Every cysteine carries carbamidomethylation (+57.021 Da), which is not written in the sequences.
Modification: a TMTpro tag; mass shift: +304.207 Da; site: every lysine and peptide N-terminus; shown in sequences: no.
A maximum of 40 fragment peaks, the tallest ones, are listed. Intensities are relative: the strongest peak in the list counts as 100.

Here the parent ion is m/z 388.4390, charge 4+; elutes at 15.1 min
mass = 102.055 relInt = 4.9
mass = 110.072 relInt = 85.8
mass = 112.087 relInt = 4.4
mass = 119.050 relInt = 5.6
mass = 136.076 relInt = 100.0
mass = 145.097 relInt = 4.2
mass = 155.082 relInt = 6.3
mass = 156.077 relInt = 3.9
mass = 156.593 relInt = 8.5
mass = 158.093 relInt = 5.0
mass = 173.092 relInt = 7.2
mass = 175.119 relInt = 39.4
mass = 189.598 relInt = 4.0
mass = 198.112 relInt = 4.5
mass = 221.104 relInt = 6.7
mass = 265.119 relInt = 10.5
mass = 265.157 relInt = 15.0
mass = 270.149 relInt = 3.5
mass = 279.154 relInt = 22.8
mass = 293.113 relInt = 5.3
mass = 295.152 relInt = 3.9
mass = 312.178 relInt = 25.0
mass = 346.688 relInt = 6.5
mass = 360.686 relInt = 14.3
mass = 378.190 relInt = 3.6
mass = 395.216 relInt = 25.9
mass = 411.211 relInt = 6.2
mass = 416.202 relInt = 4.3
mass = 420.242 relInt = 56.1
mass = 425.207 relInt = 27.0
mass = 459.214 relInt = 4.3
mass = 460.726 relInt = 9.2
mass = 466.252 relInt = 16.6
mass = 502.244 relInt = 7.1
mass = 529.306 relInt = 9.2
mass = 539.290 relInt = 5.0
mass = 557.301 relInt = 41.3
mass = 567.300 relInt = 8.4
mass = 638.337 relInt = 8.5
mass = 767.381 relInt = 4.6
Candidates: {"DHYEATAM[Oxidation]HR": "99%"}
PTMs: oxidation on M8 | Molecular formula: C59[13C]7H100N18[15N]2O21S | Calculated monoisotopic mass: 1549.7268 Da | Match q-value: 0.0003 | Source protein: 26S proteasome non-ATPase regulatory subunit 10 (PSMD10, O75832) | Residues: 136-145 | Residues the ladder does not order: T6-A7
Assigned peaks:
102.055,immonium E
110.072,immonium H
112.087,immonium R-NH3
136.076,immonium Y
145.097,AT-CO internal
155.082,AT-H2O internal
156.593,y2++
158.093,y1-NH3
173.092,AT internal
175.119,y1
265.119,YE-CO internal
270.149,b2-H2O++
279.154,b2++
293.113,YE internal
295.152,y2-NH3
312.178,y2
360.686,b3++
395.216,y3-CH4SO
416.202,b4-H2O++
420.242,b1
425.207,b4++
459.214,y3
460.726,b5++
466.252,y4-CH4SO
502.244,b6-H2O++
529.306,a2
539.290,b2-H2O
557.301,b2
567.300,y5-CH4SO
638.337,y6-CH4SO
767.381,y7-CH4SO

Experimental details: Organism: Homo sapiens. Conditions of this sample: strain: PC3; fraction: 18. Proteolytic enzyme: trypsin. The measurements used Q Exactive as the mass spectrometer and HCD for fragmentation.